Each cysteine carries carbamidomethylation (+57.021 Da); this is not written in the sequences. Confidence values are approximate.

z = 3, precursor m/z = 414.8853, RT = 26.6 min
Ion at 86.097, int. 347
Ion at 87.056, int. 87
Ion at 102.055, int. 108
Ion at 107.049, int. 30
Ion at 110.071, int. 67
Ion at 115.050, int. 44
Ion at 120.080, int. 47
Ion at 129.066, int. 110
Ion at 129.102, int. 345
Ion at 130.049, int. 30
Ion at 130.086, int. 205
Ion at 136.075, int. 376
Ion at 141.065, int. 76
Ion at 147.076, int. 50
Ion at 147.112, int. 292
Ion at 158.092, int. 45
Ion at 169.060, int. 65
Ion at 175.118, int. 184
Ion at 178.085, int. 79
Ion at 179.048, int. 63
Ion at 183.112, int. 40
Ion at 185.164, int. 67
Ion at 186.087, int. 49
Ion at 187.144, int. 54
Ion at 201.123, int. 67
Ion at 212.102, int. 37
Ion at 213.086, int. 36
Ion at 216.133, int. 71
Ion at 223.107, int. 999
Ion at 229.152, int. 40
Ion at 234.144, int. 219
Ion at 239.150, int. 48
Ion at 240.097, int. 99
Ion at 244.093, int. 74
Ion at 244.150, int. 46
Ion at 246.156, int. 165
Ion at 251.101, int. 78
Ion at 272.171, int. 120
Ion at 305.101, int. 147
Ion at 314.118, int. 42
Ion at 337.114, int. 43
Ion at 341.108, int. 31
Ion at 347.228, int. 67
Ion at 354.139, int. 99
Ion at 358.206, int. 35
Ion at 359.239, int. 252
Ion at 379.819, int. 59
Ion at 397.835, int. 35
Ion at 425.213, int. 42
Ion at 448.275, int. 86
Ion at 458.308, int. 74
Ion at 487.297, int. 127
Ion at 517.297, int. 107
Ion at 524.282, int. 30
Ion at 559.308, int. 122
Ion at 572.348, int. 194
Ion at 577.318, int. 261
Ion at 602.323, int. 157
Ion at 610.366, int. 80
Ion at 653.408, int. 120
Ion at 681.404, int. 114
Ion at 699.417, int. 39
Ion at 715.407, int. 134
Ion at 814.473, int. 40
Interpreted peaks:
86.097 → imm(L/I)
87.056 → imm(N)
102.055 → imm(E)
158.092 → a2
169.060 → b2-NH3
175.118 → y1
186.087 → b2
244.150 → y4++
272.171 → y2
358.206 → y6++
487.297 → y4
602.323 → y5
715.407 → y6
814.473 → y7
Top hit: ANGGEVLDSKPR 99%
Formula: C51H87N17O19 | Precursor error: -1.9 ppm | Share of listed intensity explained: 21% | Cleavages seen: 7 of 11 | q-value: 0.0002 | From protein: DNA-binding protein RAP1 (RAP1, P11938) | Organism: Saccharomyces cerevisiae | Precursor neutral mass: 1241.634 Da | Stretches of unproven order: A1-N2, G3-E5, S9-K10

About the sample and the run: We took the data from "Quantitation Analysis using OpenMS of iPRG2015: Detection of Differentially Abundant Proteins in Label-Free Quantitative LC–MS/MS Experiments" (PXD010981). Taxon: Saccharomyces cerevisiae. Sample details: strain: S288c (ATCC 204508); material: tryptic digest of whole cells with spiked-in protein digests; spike-in mixture: sample 1. The protein sample was treated with trypsin for digestion. Peptides were fragmented with HCD and the spectra were recorded on Q Exactive.